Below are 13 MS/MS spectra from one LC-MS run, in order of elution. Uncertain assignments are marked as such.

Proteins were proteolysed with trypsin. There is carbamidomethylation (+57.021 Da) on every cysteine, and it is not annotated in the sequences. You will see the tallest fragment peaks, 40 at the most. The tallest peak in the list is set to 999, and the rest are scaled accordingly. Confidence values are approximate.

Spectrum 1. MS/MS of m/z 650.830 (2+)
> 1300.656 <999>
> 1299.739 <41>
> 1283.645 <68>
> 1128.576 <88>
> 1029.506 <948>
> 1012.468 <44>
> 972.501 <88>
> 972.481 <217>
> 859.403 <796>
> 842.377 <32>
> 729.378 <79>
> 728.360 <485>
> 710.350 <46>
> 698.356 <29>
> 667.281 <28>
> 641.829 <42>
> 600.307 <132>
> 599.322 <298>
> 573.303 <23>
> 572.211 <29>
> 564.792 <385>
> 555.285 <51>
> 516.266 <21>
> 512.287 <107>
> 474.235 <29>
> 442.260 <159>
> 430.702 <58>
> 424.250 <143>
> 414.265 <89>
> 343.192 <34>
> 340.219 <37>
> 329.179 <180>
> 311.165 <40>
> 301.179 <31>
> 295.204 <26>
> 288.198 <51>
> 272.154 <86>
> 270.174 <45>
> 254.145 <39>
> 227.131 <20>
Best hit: TAVGIMESSHIR
Estimated confidence: 99%
Runners-up: none in contention
Cleavages seen: 9 of 11
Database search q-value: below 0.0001
Neutral mass: 1299.645 Da
Matched peaks:
> 1300.656 <999> [p]
> 1299.739 <41> [n/a]
> 1283.645 <68> [n/a]
> 1128.576 <88> [y10]
> 1029.506 <948> [y9]
> 1012.468 <44> [y9-NH3]
> 972.501 <88> [y8]
> 972.481 <217> [n/a]
> 859.403 <796> [y7]
> 842.377 <32> [y7-NH3]
> 729.378 <79> [n/a]
> 728.360 <485> [y6]
> 710.350 <46> [y6-H2O]
> 698.356 <29> [n/a]
> 667.281 <28> [n/a]
> 641.829 <42> [p-H2O++]
> 600.307 <132> [y11++]
> 599.322 <298> [y5]
> 573.303 <23> [b6]
> 572.211 <29> [n/a]
> 564.792 <385> [y10++]
> 555.285 <51> [b6-H2O]
> 516.266 <21> [n/a]
> 512.287 <107> [y4]
> 474.235 <29> [n/a]
> 442.260 <159> [b5]
> 430.702 <58> [n/a]
> 424.250 <143> [b5-H2O]
> 414.265 <89> [a5]
> 343.192 <34> [n/a]
> 340.219 <37> [n/a]
> 329.179 <180> [b4]
> 311.165 <40> [b4-H2O]
> 301.179 <31> [n/a]
> 295.204 <26> [n/a]
> 288.198 <51> [y2]
> 272.154 <86> [b3]
> 270.174 <45> [n/a]
> 254.145 <39> [b3-H2O]
> 227.131 <20> [n/a]

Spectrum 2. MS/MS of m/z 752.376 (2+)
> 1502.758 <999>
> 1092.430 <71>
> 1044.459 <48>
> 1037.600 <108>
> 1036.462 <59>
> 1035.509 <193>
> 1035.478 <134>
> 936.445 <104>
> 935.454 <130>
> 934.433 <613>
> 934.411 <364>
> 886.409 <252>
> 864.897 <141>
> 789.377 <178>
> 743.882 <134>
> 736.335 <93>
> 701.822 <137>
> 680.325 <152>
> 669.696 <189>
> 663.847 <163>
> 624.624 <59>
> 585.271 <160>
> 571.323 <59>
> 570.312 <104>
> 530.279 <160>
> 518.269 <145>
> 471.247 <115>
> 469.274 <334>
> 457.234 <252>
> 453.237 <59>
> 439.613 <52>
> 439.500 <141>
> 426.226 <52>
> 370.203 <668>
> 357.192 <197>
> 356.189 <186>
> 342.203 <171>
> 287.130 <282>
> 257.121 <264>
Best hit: ANAIVTPTMSGNTAR
Estimated confidence: 90%
Runners-up: none in contention
Cleavages seen: 6 of 14
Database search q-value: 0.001
Neutral mass: 1502.737 Da
Matched peaks:
> 1502.758 <999> [n/a]
> 1092.430 <71> [n/a]
> 1044.459 <48> [n/a]
> 1037.600 <108> [n/a]
> 1036.462 <59> [n/a]
> 1035.509 <193> [n/a]
> 1035.478 <134> [y10]
> 936.445 <104> [n/a]
> 935.454 <130> [n/a]
> 934.433 <613> [y9]
> 934.411 <364> [n/a]
> 886.409 <252> [n/a]
> 864.897 <141> [n/a]
> 789.377 <178> [n/a]
> 743.882 <134> [n/a]
> 736.335 <93> [y7]
> 701.822 <137> [n/a]
> 680.325 <152> [n/a]
> 669.696 <189> [n/a]
> 663.847 <163> [n/a]
> 624.624 <59> [n/a]
> 585.271 <160> [n/a]
> 571.323 <59> [n/a]
> 570.312 <104> [b6]
> 530.279 <160> [n/a]
> 518.269 <145> [y5]
> 471.247 <115> [n/a]
> 469.274 <334> [b5]
> 457.234 <252> [n/a]
> 453.237 <59> [n/a]
> 439.613 <52> [n/a]
> 439.500 <141> [n/a]
> 426.226 <52> [n/a]
> 370.203 <668> [b4]
> 357.192 <197> [n/a]
> 356.189 <186> [n/a]
> 342.203 <171> [n/a]
> 287.130 <282> [n/a]
> 257.121 <264> [b3]

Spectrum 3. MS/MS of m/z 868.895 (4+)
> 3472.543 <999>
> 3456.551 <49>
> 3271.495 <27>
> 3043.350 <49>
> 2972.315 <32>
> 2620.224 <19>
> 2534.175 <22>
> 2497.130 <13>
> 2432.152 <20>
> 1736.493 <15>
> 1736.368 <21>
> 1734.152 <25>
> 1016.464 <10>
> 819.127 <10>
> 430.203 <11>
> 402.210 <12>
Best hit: AMNIAGEQYAKDHEGFKVDVVETSSDDCQTK
Estimated confidence: 60%
Runners-up: something unlisted - 40%
Neutral mass: 3471.551 Da
Matched peaks:
> 3472.543 <999> [p]
> 3456.551 <49> [n/a]
> 3271.495 <27> [n/a]
> 3043.350 <49> [y27]
> 2972.315 <32> [y26]
> 2620.224 <19> [b24]
> 2534.175 <22> [n/a]
> 2497.130 <13> [n/a]
> 2432.152 <20> [b22]
> 1736.493 <15> [n/a]
> 1736.368 <21> [n/a]
> 1734.152 <25> [n/a]
> 1016.464 <10> [n/a]
> 819.127 <10> [n/a]
> 430.203 <11> [n/a]
> 402.210 <12> [n/a]

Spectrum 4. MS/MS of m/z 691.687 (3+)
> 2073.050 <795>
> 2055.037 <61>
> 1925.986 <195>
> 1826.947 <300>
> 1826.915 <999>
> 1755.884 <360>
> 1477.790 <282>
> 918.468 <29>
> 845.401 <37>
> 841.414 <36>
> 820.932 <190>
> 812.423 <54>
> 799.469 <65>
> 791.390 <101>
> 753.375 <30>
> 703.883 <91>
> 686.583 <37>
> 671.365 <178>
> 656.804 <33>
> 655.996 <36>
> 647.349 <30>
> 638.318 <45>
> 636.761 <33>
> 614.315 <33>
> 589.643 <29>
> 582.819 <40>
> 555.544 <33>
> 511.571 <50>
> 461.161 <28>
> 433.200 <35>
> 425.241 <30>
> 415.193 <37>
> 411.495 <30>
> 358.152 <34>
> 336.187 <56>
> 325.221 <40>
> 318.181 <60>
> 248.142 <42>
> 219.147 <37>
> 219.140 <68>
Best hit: FVADYALEHDIKPAGAEVK
Estimated confidence: 99%
Runners-up: none in contention
Cleavages seen: 10 of 18
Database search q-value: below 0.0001
Neutral mass: 2072.039 Da
Matched peaks:
> 2073.050 <795> [p]
> 2055.037 <61> [n/a]
> 1925.986 <195> [y18]
> 1826.947 <300> [n/a]
> 1826.915 <999> [y17]
> 1755.884 <360> [y16]
> 1477.790 <282> [y14]
> 918.468 <29> [n/a]
> 845.401 <37> [n/a]
> 841.414 <36> [b16-NH3++]
> 820.932 <190> [y15++]
> 812.423 <54> [y15-NH3++]
> 799.469 <65> [y8]
> 791.390 <101> [n/a]
> 753.375 <30> [n/a]
> 703.883 <91> [y13++]
> 686.583 <37> [n/a]
> 671.365 <178> [y7]
> 656.804 <33> [n/a]
> 655.996 <36> [n/a]
> 647.349 <30> [y12++]
> 638.318 <45> [n/a]
> 636.761 <33> [n/a]
> 614.315 <33> [n/a]
> 589.643 <29> [n/a]
> 582.819 <40> [y11++]
> 555.544 <33> [n/a]
> 511.571 <50> [n/a]
> 461.161 <28> [n/a]
> 433.200 <35> [b4]
> 425.241 <30> [n/a]
> 415.193 <37> [b4-H2O]
> 411.495 <30> [n/a]
> 358.152 <34> [n/a]
> 336.187 <56> [y7++]
> 325.221 <40> [n/a]
> 318.181 <60> [b3]
> 248.142 <42> [n/a]
> 219.147 <37> [a2]
> 219.140 <68> [n/a]

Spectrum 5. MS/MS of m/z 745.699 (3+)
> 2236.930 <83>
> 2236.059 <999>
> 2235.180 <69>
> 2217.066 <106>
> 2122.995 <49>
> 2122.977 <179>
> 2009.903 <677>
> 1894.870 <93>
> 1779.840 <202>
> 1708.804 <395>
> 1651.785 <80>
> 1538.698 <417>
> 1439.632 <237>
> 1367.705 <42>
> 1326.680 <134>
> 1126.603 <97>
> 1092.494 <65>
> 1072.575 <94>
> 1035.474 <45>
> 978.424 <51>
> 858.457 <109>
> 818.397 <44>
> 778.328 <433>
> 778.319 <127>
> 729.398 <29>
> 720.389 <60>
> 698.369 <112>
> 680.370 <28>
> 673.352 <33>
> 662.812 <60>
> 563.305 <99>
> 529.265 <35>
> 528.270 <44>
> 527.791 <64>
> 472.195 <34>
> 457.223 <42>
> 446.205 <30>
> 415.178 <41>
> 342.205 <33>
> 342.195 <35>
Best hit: TIDKDATIITAGGSLPSCMQR
Estimated confidence: 90%
Runners-up: none in contention
Cleavages seen: 6 of 20
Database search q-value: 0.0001
Neutral mass: 2234.075 Da
Matched peaks:
> 2236.930 <83> [n/a]
> 2236.059 <999> [n/a]
> 2235.180 <69> [n/a]
> 2217.066 <106> [n/a]
> 2122.995 <49> [n/a]
> 2122.977 <179> [n/a]
> 2009.903 <677> [n/a]
> 1894.870 <93> [n/a]
> 1779.840 <202> [n/a]
> 1708.804 <395> [n/a]
> 1651.785 <80> [n/a]
> 1538.698 <417> [n/a]
> 1439.632 <237> [n/a]
> 1367.705 <42> [n/a]
> 1326.680 <134> [b14-H2O]
> 1126.603 <97> [b11-NH3]
> 1092.494 <65> [y10]
> 1072.575 <94> [b10]
> 1035.474 <45> [y9]
> 978.424 <51> [n/a]
> 858.457 <109> [b8]
> 818.397 <44> [n/a]
> 778.328 <433> [y6]
> 778.319 <127> [n/a]
> 729.398 <29> [b15++]
> 720.389 <60> [b15-H2O++]
> 698.369 <112> [n/a]
> 680.370 <28> [n/a]
> 673.352 <33> [n/a]
> 662.812 <60> [n/a]
> 563.305 <99> [b11-H2O++]
> 529.265 <35> [n/a]
> 528.270 <44> [n/a]
> 527.791 <64> [b10-H2O++]
> 472.195 <34> [n/a]
> 457.223 <42> [n/a]
> 446.205 <30> [y7++]
> 415.178 <41> [n/a]
> 342.205 <33> [n/a]
> 342.195 <35> [n/a]

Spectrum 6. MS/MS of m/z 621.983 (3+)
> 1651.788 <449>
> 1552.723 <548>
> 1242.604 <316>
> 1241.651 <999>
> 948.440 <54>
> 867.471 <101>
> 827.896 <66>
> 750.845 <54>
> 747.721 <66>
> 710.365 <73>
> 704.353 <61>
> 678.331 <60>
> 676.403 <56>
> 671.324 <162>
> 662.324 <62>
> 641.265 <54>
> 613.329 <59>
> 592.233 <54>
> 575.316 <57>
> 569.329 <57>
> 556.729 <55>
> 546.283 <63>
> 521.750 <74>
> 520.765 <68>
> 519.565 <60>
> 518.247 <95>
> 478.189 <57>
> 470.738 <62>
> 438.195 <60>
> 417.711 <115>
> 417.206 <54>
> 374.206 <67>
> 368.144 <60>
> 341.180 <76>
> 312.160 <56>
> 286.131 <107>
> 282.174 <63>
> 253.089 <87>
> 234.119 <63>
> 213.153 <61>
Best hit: VIVPDKYTGDVMGDLNK
Estimated confidence: 90%
Runners-up: none in contention
Cleavages seen: 4 of 16
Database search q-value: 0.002
Neutral mass: 1862.927 Da
Matched peaks:
> 1651.788 <449> [y15]
> 1552.723 <548> [y14]
> 1242.604 <316> [n/a]
> 1241.651 <999> [n/a]
> 948.440 <54> [y9]
> 867.471 <101> [n/a]
> 827.896 <66> [n/a]
> 750.845 <54> [n/a]
> 747.721 <66> [n/a]
> 710.365 <73> [n/a]
> 704.353 <61> [n/a]
> 678.331 <60> [n/a]
> 676.403 <56> [n/a]
> 671.324 <162> [n/a]
> 662.324 <62> [y12-NH3++]
> 641.265 <54> [n/a]
> 613.329 <59> [n/a]
> 592.233 <54> [n/a]
> 575.316 <57> [n/a]
> 569.329 <57> [n/a]
> 556.729 <55> [n/a]
> 546.283 <63> [y5]
> 521.750 <74> [n/a]
> 520.765 <68> [n/a]
> 519.565 <60> [n/a]
> 518.247 <95> [y14+++]
> 478.189 <57> [n/a]
> 470.738 <62> [n/a]
> 438.195 <60> [n/a]
> 417.711 <115> [n/a]
> 417.206 <54> [n/a]
> 374.206 <67> [n/a]
> 368.144 <60> [n/a]
> 341.180 <76> [int. PDK]
> 312.160 <56> [n/a]
> 286.131 <107> [n/a]
> 282.174 <63> [n/a]
> 253.089 <87> [n/a]
> 234.119 <63> [n/a]
> 213.153 <61> [n/a]

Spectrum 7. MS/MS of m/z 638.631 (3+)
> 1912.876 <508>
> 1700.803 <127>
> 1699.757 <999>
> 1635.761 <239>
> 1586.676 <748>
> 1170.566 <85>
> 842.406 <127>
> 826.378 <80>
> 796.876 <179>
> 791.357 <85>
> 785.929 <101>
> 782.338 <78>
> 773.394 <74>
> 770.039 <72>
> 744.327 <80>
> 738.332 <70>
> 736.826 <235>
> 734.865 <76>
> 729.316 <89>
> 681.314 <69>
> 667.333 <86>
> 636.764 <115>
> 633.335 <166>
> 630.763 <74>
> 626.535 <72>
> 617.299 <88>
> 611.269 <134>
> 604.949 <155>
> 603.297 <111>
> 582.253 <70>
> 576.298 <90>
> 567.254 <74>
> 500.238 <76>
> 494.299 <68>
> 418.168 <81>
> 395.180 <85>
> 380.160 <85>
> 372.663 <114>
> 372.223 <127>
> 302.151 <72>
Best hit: TIIDSLHEFNPM[Oxidation]MGHR
Estimated confidence: 85%
Runners-up: something unlisted - 15%
Cleavages seen: 5 of 15
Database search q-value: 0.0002
Neutral mass: 1912.871 Da
Matched peaks:
> 1912.876 <508> [n/a]
> 1700.803 <127> [n/a]
> 1699.757 <999> [y14]
> 1635.761 <239> [y14-CH4SO]
> 1586.676 <748> [y13]
> 1170.566 <85> [b10]
> 842.406 <127> [n/a]
> 826.378 <80> [n/a]
> 796.876 <179> [n/a]
> 791.357 <85> [n/a]
> 785.929 <101> [n/a]
> 782.338 <78> [n/a]
> 773.394 <74> [n/a]
> 770.039 <72> [n/a]
> 744.327 <80> [y6]
> 738.332 <70> [n/a]
> 736.826 <235> [n/a]
> 734.865 <76> [n/a]
> 729.316 <89> [n/a]
> 681.314 <69> [n/a]
> 667.333 <86> [n/a]
> 636.764 <115> [n/a]
> 633.335 <166> [n/a]
> 630.763 <74> [n/a]
> 626.535 <72> [n/a]
> 617.299 <88> [p-CH4SO+++]
> 611.269 <134> [n/a]
> 604.949 <155> [y15+++]
> 603.297 <111> [n/a]
> 582.253 <70> [n/a]
> 576.298 <90> [n/a]
> 567.254 <74> [y14+++]
> 500.238 <76> [y4]
> 494.299 <68> [n/a]
> 418.168 <81> [n/a]
> 395.180 <85> [n/a]
> 380.160 <85> [n/a]
> 372.663 <114> [y6++]
> 372.223 <127> [n/a]
> 302.151 <72> [n/a]

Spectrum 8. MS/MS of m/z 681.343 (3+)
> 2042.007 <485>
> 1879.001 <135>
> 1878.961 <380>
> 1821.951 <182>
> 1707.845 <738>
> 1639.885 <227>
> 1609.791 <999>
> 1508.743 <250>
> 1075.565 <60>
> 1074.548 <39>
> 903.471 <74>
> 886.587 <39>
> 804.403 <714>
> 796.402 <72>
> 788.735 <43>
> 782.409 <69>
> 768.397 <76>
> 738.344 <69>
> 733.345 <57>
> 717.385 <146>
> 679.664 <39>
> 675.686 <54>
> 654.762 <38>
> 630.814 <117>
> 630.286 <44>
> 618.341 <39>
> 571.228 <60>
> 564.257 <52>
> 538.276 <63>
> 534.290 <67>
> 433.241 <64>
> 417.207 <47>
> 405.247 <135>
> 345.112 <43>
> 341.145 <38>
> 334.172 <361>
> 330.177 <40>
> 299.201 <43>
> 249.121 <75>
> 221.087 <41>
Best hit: YGLVTFTWGNVSGIDREK
Estimated confidence: 90%
Runners-up: none in contention
Cleavages seen: 8 of 17
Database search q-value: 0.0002
Neutral mass: 2041.007 Da
Matched peaks:
> 2042.007 <485> [n/a]
> 1879.001 <135> [n/a]
> 1878.961 <380> [y17]
> 1821.951 <182> [y16]
> 1707.845 <738> [n/a]
> 1639.885 <227> [n/a]
> 1609.791 <999> [y14]
> 1508.743 <250> [y13]
> 1075.565 <60> [n/a]
> 1074.548 <39> [y10]
> 903.471 <74> [n/a]
> 886.587 <39> [n/a]
> 804.403 <714> [n/a]
> 796.402 <72> [y14-H2O++]
> 788.735 <43> [n/a]
> 782.409 <69> [b7]
> 768.397 <76> [n/a]
> 738.344 <69> [n/a]
> 733.345 <57> [n/a]
> 717.385 <146> [y6]
> 679.664 <39> [n/a]
> 675.686 <54> [n/a]
> 654.762 <38> [n/a]
> 630.814 <117> [y11++]
> 630.286 <44> [n/a]
> 618.341 <39> [n/a]
> 571.228 <60> [n/a]
> 564.257 <52> [n/a]
> 538.276 <63> [n/a]
> 534.290 <67> [b5]
> 433.241 <64> [b4]
> 417.207 <47> [n/a]
> 405.247 <135> [a4]
> 345.112 <43> [n/a]
> 341.145 <38> [n/a]
> 334.172 <361> [b3]
> 330.177 <40> [n/a]
> 299.201 <43> [n/a]
> 249.121 <75> [int. TF]
> 221.087 <41> [n/a]

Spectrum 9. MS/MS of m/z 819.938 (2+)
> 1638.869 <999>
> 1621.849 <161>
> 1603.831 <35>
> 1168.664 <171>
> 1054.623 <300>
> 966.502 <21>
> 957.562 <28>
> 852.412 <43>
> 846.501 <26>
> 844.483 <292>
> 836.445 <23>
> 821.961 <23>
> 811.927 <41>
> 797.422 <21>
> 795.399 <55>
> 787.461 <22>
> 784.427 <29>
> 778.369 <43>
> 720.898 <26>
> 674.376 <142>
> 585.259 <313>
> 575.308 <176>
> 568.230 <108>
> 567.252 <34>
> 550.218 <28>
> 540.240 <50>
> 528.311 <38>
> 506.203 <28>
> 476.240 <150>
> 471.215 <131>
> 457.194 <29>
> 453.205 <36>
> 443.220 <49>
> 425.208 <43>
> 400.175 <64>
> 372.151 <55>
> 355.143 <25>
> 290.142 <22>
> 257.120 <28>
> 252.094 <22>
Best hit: AQGDVNPIGLVVSVDR
Estimated confidence: 99%
Runners-up: none in contention
Cleavages seen: 12 of 15
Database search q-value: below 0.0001
Neutral mass: 1637.861 Da
Matched peaks:
> 1638.869 <999> [p]
> 1621.849 <161> [n/a]
> 1603.831 <35> [n/a]
> 1168.664 <171> [y11]
> 1054.623 <300> [y10]
> 966.502 <21> [n/a]
> 957.562 <28> [y9]
> 852.412 <43> [b9]
> 846.501 <26> [n/a]
> 844.483 <292> [y8]
> 836.445 <23> [n/a]
> 821.961 <23> [n/a]
> 811.927 <41> [n/a]
> 797.422 <21> [n/a]
> 795.399 <55> [b8]
> 787.461 <22> [y7]
> 784.427 <29> [y15++]
> 778.369 <43> [b8-NH3]
> 720.898 <26> [n/a]
> 674.376 <142> [y6]
> 585.259 <313> [b6]
> 575.308 <176> [y5]
> 568.230 <108> [b6-NH3]
> 567.252 <34> [b6-H2O]
> 550.218 <28> [n/a]
> 540.240 <50> [n/a]
> 528.311 <38> [n/a]
> 506.203 <28> [n/a]
> 476.240 <150> [y4]
> 471.215 <131> [b5]
> 457.194 <29> [n/a]
> 453.205 <36> [b5-H2O]
> 443.220 <49> [a5]
> 425.208 <43> [n/a]
> 400.175 <64> [n/a]
> 372.151 <55> [b4]
> 355.143 <25> [n/a]
> 290.142 <22> [y2]
> 257.120 <28> [b3]
> 252.094 <22> [n/a]

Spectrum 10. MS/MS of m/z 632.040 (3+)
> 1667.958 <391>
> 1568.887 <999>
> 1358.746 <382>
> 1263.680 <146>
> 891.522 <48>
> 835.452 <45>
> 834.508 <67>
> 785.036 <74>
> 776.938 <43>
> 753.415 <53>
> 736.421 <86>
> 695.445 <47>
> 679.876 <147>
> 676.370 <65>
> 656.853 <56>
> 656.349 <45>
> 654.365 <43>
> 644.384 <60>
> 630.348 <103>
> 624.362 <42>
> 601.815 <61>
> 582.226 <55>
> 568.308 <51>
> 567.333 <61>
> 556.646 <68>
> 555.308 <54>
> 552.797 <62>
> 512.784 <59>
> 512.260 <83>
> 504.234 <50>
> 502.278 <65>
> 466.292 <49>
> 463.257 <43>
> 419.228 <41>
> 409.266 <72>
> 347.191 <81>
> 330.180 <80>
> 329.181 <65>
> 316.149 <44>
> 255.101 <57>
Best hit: IIVPIVGVTKDDIIAEAK
Estimated confidence: 90%
Runners-up: none in contention
Cleavages seen: 6 of 17
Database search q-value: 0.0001
Neutral mass: 1893.098 Da
Matched peaks:
> 1667.958 <391> [y16]
> 1568.887 <999> [y15]
> 1358.746 <382> [y13]
> 1263.680 <146> [n/a]
> 891.522 <48> [n/a]
> 835.452 <45> [n/a]
> 834.508 <67> [n/a]
> 785.036 <74> [n/a]
> 776.938 <43> [n/a]
> 753.415 <53> [n/a]
> 736.421 <86> [y14++]
> 695.445 <47> [n/a]
> 679.876 <147> [y13++]
> 676.370 <65> [n/a]
> 656.853 <56> [n/a]
> 656.349 <45> [n/a]
> 654.365 <43> [n/a]
> 644.384 <60> [n/a]
> 630.348 <103> [y12++]
> 624.362 <42> [n/a]
> 601.815 <61> [n/a]
> 582.226 <55> [n/a]
> 568.308 <51> [n/a]
> 567.333 <61> [n/a]
> 556.646 <68> [n/a]
> 555.308 <54> [n/a]
> 552.797 <62> [n/a]
> 512.784 <59> [n/a]
> 512.260 <83> [n/a]
> 504.234 <50> [n/a]
> 502.278 <65> [n/a]
> 466.292 <49> [n/a]
> 463.257 <43> [n/a]
> 419.228 <41> [n/a]
> 409.266 <72> [n/a]
> 347.191 <81> [y3]
> 330.180 <80> [n/a]
> 329.181 <65> [y3-H2O]
> 316.149 <44> [n/a]
> 255.101 <57> [n/a]

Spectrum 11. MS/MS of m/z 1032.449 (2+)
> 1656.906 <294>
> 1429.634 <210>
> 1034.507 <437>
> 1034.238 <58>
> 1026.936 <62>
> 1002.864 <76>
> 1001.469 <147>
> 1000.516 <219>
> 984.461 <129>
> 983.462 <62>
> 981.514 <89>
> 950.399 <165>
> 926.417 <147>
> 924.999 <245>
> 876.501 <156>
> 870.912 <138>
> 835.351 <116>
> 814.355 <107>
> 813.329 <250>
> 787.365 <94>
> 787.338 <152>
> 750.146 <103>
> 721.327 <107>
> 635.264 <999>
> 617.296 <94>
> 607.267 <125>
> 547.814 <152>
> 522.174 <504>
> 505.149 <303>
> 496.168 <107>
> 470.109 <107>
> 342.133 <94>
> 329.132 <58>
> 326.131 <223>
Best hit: DQYDLPDYAGIMDQYEK
Estimated confidence: 90%
Runners-up: none in contention
Cleavages seen: 5 of 16
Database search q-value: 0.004
Neutral mass: 2062.883 Da
Matched peaks:
> 1656.906 <294> [n/a]
> 1429.634 <210> [y12]
> 1034.507 <437> [n/a]
> 1034.238 <58> [n/a]
> 1026.936 <62> [n/a]
> 1002.864 <76> [n/a]
> 1001.469 <147> [n/a]
> 1000.516 <219> [n/a]
> 984.461 <129> [n/a]
> 983.462 <62> [y8]
> 981.514 <89> [n/a]
> 950.399 <165> [n/a]
> 926.417 <147> [y7]
> 924.999 <245> [n/a]
> 876.501 <156> [n/a]
> 870.912 <138> [n/a]
> 835.351 <116> [n/a]
> 814.355 <107> [n/a]
> 813.329 <250> [y6]
> 787.365 <94> [n/a]
> 787.338 <152> [n/a]
> 750.146 <103> [n/a]
> 721.327 <107> [n/a]
> 635.264 <999> [b5]
> 617.296 <94> [n/a]
> 607.267 <125> [a5]
> 547.814 <152> [n/a]
> 522.174 <504> [b4]
> 505.149 <303> [b4-NH3]
> 496.168 <107> [n/a]
> 470.109 <107> [n/a]
> 342.133 <94> [n/a]
> 329.132 <58> [n/a]
> 326.131 <223> [n/a]

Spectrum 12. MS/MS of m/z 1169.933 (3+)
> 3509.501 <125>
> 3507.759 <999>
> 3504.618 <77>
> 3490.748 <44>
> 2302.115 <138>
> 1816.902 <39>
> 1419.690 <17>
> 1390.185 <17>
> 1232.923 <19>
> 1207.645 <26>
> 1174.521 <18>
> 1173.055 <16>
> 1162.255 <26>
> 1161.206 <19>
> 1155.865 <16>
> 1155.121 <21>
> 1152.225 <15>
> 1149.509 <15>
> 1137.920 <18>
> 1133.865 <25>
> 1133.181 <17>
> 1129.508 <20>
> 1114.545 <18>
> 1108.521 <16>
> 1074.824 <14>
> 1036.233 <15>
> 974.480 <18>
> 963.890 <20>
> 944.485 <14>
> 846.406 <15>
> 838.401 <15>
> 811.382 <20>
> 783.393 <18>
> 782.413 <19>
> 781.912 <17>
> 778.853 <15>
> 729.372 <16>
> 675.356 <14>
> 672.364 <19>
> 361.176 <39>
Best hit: AASHVTVNEALIPTGTEPVTGIYDLNDGPTLEGR
Estimated confidence: 60%
Runners-up: something unlisted - 40%
Neutral mass: 3506.777 Da
Matched peaks:
> 3509.501 <125> [n/a]
> 3507.759 <999> [p]
> 3504.618 <77> [n/a]
> 3490.748 <44> [n/a]
> 2302.115 <138> [y22]
> 1816.902 <39> [y17]
> 1419.690 <17> [n/a]
> 1390.185 <17> [b27++]
> 1232.923 <19> [n/a]
> 1207.645 <26> [n/a]
> 1174.521 <18> [n/a]
> 1173.055 <16> [n/a]
> 1162.255 <26> [n/a]
> 1161.206 <19> [n/a]
> 1155.865 <16> [n/a]
> 1155.121 <21> [n/a]
> 1152.225 <15> [n/a]
> 1149.509 <15> [n/a]
> 1137.920 <18> [n/a]
> 1133.865 <25> [n/a]
> 1133.181 <17> [n/a]
> 1129.508 <20> [n/a]
> 1114.545 <18> [n/a]
> 1108.521 <16> [n/a]
> 1074.824 <14> [n/a]
> 1036.233 <15> [n/a]
> 974.480 <18> [n/a]
> 963.890 <20> [n/a]
> 944.485 <14> [b19++]
> 846.406 <15> [n/a]
> 838.401 <15> [n/a]
> 811.382 <20> [n/a]
> 783.393 <18> [n/a]
> 782.413 <19> [b16++ isotope]
> 781.912 <17> [b16++]
> 778.853 <15> [n/a]
> 729.372 <16> [n/a]
> 675.356 <14> [n/a]
> 672.364 <19> [y6]
> 361.176 <39> [y3]

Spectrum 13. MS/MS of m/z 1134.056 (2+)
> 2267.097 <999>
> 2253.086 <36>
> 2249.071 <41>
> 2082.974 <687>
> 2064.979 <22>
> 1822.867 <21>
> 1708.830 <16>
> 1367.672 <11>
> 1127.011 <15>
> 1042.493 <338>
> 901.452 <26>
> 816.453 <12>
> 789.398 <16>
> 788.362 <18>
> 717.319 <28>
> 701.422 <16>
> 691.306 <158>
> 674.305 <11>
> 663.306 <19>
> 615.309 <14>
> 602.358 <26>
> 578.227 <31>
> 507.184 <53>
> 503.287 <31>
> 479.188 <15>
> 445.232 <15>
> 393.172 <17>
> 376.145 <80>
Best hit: AIPYDMPITGYDNDVVNTLR
Estimated confidence: 90%
Runners-up: none in contention
Cleavages seen: 9 of 19
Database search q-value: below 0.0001
Neutral mass: 2266.097 Da
Matched peaks:
> 2267.097 <999> [p]
> 2253.086 <36> [n/a]
> 2249.071 <41> [n/a]
> 2082.974 <687> [y18]
> 2064.979 <22> [y18-H2O]
> 1822.867 <21> [y16]
> 1708.830 <16> [n/a]
> 1367.672 <11> [n/a]
> 1127.011 <15> [n/a]
> 1042.493 <338> [n/a]
> 901.452 <26> [b8]
> 816.453 <12> [y7]
> 789.398 <16> [n/a]
> 788.362 <18> [b7]
> 717.319 <28> [int. PYDMPI]
> 701.422 <16> [y6]
> 691.306 <158> [b6]
> 674.305 <11> [n/a]
> 663.306 <19> [n/a]
> 615.309 <14> [n/a]
> 602.358 <26> [y5]
> 578.227 <31> [n/a]
> 507.184 <53> [n/a]
> 503.287 <31> [y4]
> 479.188 <15> [n/a]
> 445.232 <15> [n/a]
> 393.172 <17> [n/a]
> 376.145 <80> [int. PYD]